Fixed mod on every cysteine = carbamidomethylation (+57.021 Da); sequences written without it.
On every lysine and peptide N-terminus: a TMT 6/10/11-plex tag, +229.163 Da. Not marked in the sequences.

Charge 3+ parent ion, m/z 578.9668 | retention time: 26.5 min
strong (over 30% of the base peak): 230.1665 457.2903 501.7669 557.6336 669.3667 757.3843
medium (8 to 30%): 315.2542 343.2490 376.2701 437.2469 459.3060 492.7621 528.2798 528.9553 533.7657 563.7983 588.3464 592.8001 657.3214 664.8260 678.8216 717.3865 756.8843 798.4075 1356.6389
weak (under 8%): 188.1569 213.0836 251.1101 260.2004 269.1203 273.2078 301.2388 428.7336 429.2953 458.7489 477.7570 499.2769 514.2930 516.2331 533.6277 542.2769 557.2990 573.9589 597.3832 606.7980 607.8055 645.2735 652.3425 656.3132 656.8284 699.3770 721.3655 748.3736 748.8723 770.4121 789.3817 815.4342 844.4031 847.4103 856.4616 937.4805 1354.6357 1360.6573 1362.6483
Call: INPDEREEM[Oxidation]K, high, 99%
Precursor error: -13.7 ppm
Share of listed intensity explained: 59%
Protein: Glutamate--cysteine ligase regulatory subunit (Gclm, O09172)
Protein positions: 81-90
Protein's organism: Mus musculus
Measured neutral mass: 1733.879 Da
Fragment assignments:
y1	376.2701
y3	652.3425
y5	937.4805
y6++	533.7657
b1	343.2490
b2	457.2903
b4	669.3667
b5	798.4075
b6++	477.7570
b7++	542.2769
b8++	606.7980
y2-CH4SO	459.3060
y3-CH4SO	588.3464
y4-CH4SO	717.3865
y6-CH4SO++	501.7669
a1	315.2542
a2	429.2953
a5	770.4121
precursor-CH4SO+++	557.6336
intact tag	230.1665

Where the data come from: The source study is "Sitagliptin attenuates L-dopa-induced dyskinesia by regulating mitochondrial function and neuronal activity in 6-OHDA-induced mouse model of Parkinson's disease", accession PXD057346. The sample analysed here came from Mus musculus. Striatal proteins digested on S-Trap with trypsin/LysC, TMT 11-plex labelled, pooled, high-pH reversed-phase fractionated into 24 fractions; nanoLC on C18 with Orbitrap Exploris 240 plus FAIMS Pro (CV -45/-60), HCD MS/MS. The sample: run type: fraction series; material: striatum; mixed conditions: vehicle + L-dopa and sitagliptin + L-dopa; fraction: fraction 01. The enzyme used for digestion was trypsin. Instrument used: Orbitrap Exploris 240. Fragmentation used: HCD.